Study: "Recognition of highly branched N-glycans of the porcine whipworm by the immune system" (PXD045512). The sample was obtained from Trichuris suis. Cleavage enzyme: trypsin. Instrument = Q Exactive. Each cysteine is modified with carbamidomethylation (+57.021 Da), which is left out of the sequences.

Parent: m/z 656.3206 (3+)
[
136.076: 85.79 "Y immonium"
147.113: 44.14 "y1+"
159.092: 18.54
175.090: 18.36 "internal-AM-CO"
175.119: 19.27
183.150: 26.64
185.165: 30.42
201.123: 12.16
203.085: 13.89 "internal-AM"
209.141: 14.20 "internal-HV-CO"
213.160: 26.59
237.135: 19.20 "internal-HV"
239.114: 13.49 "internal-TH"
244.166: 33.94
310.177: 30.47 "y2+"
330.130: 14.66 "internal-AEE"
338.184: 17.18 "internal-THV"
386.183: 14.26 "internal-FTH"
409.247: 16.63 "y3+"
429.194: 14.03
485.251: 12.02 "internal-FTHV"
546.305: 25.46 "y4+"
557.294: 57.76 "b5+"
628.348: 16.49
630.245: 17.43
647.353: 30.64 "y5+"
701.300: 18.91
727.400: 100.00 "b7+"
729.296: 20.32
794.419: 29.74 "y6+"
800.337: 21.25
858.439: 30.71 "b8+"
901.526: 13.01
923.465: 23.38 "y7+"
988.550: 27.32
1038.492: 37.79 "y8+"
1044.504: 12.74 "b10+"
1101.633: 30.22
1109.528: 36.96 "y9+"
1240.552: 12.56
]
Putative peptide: KAEEVVAMADEFTHVYK
How sure: probable, 90%
Modifications: none | Formula: C88H135N21O28S | Matched intensity: 66% | Backbone bonds with an ion: 11 of 16 | From protein: Calreticulin (M513_04102, A0A085NG03) | Position in protein: 161-177 | Species: Trichuris suis | Observed mass: 1965.940 Da | Order taken from the database: K1-V5, V6-A7